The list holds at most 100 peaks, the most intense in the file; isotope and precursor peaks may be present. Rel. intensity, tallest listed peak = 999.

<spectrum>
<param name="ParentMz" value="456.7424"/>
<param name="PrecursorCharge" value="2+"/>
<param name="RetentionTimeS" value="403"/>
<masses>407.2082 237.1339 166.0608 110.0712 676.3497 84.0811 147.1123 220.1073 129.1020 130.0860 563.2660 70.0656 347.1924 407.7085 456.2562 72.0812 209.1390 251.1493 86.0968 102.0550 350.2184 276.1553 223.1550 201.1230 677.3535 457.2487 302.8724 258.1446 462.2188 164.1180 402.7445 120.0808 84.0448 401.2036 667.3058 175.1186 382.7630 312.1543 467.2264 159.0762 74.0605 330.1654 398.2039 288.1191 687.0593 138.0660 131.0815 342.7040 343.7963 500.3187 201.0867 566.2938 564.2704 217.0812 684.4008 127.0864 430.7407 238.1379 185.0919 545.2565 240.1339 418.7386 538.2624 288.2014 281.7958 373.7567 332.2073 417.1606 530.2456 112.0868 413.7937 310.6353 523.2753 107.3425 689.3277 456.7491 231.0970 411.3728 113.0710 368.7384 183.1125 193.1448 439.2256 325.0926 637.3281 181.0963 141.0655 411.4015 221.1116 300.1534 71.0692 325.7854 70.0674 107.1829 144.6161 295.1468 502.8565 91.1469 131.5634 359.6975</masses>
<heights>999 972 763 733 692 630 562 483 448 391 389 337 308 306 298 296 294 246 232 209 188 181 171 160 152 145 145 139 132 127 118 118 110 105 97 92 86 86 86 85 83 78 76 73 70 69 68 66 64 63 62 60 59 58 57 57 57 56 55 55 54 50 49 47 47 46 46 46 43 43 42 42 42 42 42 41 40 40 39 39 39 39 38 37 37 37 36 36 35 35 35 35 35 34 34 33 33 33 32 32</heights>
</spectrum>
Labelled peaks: 147.11 -> y1, 276.16 -> y2, 347.19 -> y3, 462.22 -> y4, 563.27 -> y5, 676.35 -> y6, 407.21 -> y7(2+), 237.13 -> b2, 350.22 -> b3, 566.29 -> b5, 637.33 -> b6, 129.10 -> y1-18, 130.09 -> y1-17, 258.14 -> y2-18, 330.17 -> y3-17, 545.26 -> y5-18, 398.20 -> y7-18(2+), 332.21 -> b3-18, 209.14 -> a2, 201.09 -> internal AE, 217.08 -> internal TD, 223.16 -> internal HL-28, 251.15 -> internal HL, 288.12 -> internal TDA, 401.20 -> internal LTDA, 417.16 -> internal TDAE, 467.23 -> internal HLTD, 72.08 -> imm(V), 74.06 -> imm(T), 84.04 -> imm(E-18), 84.08 -> imm(K-17), 86.10 -> imm(L/I), 102.06 -> imm(E), 110.07 -> imm(H), 238.14 -> b2 13C, 407.71 -> y7(2+) 13C, 564.27 -> y5 13C, 677.35 -> y6 13C
Sequence: VHLTDAEK 0.99
Theoretical neutral mass: 911.4712 Da | Intensity explained: 65% | Bond coverage: 7 of 7 | Observed mass: 911.470 Da | Order not shown by the fragments: none

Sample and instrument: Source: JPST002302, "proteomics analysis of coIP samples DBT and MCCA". Species sampled: Mus musculus. Sample conditions: treatment: IgG control pull-down. The protease here was trypsin. Which instrument and fragmentation? Q Exactive and HCD.